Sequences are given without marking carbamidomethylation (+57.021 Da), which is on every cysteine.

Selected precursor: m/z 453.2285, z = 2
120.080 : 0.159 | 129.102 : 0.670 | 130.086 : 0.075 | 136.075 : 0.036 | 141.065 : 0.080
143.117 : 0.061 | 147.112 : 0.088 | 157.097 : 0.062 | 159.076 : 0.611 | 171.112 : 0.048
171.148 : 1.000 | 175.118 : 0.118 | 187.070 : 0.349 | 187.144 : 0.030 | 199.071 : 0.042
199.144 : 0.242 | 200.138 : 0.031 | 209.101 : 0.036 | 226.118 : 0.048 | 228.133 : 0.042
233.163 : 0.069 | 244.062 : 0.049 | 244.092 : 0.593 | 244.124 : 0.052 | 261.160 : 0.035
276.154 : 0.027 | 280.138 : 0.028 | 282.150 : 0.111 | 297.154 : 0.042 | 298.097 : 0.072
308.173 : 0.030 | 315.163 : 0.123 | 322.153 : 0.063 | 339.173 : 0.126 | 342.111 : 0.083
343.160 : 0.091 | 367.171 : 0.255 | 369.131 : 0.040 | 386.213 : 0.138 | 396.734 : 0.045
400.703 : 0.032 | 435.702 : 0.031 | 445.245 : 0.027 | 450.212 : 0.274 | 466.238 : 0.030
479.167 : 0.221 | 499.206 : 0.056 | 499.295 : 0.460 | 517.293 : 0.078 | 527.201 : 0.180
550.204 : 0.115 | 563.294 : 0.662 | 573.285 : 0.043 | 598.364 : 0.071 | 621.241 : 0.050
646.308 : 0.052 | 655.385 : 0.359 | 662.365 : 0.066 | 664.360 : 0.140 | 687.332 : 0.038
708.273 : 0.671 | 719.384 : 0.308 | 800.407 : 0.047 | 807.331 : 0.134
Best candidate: DAGVIQM[Oxidation]R - 0.99
Mods: oxidation on M7; Formula: C36H64N12O13S; Monoisotopic mass: 904.4437 Da; Precursor mass error: -1.3 ppm; Matched intensity: 44%; Bond coverage: 6 of 7; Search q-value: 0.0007; Taxon: Caenorhabditis elegans
Identified fragments:
| m/z | ion |
|---|---|
| 159.076 | a(2) |
| 175.118 | y(1) |
| 187.070 | b(2) |
| 228.133 | int(AGV) |
| 244.092 | b(3) |
| 282.150 | y(4)^2 |
| 315.163 | a(4) |
| 322.153 | y(2) |
| 343.160 | b(4) |
| 386.213 | y(3)-CH4SO |
| 450.212 | y(3) |
| 499.295 | y(4)-CH4SO |
| 563.294 | y(4) |
| 598.364 | y(5)-CH4SO |
| 655.385 | y(6)-CH4SO |
| 662.365 | y(5) |
| 719.384 | y(6) |

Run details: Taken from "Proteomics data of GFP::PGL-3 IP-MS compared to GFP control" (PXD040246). The biological material was derived from Caenorhabditis elegans. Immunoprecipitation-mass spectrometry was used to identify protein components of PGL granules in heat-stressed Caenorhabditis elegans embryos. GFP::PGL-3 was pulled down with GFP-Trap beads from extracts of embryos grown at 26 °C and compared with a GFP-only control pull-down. The protease used was trypsin. Spectra were recorded on Orbitrap Exploris 480 using HCD fragmentation.